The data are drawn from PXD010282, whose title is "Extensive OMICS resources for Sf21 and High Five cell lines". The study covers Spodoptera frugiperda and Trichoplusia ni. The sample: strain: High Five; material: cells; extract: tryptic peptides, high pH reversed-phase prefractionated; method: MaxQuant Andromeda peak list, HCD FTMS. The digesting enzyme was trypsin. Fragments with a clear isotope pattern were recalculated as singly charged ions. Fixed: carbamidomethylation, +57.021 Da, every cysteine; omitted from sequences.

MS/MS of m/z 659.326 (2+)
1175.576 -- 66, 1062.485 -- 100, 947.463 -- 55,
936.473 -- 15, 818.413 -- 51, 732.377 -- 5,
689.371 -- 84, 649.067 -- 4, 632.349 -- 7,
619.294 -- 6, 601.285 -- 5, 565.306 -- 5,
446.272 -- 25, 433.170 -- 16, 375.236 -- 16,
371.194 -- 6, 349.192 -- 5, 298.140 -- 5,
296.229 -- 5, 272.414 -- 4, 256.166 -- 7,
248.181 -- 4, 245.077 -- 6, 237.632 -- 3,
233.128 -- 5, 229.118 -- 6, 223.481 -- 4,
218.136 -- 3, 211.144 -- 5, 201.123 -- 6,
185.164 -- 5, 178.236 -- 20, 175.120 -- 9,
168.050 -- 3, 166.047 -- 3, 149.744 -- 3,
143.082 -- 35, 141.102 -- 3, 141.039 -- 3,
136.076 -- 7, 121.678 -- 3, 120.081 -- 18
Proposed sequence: (+43.01)-VLDEEGWASLR
Probability correct: 85%
Other candidates: none
Molecular formula: C57H88N16O20; Theoretical neutral mass: 1316.6361 Da; Matched intensity: 74%; Backbone bonds with an ion: 9 of 10; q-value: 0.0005; Source protein: Translocon-associated protein subunit delta (LOC113492305, A0A7E5VB97); Residues: 101-111; Stretches of unproven order: S9-L10
Annotation: y9 = 1062.485, y6 = 689.371, y10 = 1175.576, y8 = 947.463, y7 = 818.413, b1 = 143.082, y4 = 446.272, y3 = 375.236, y1 = 175.120, b2 = 256.166, y5 = 632.349, b3 = 371.194, internal LD = 229.118, internal DE = 245.077, internal SL = 201.123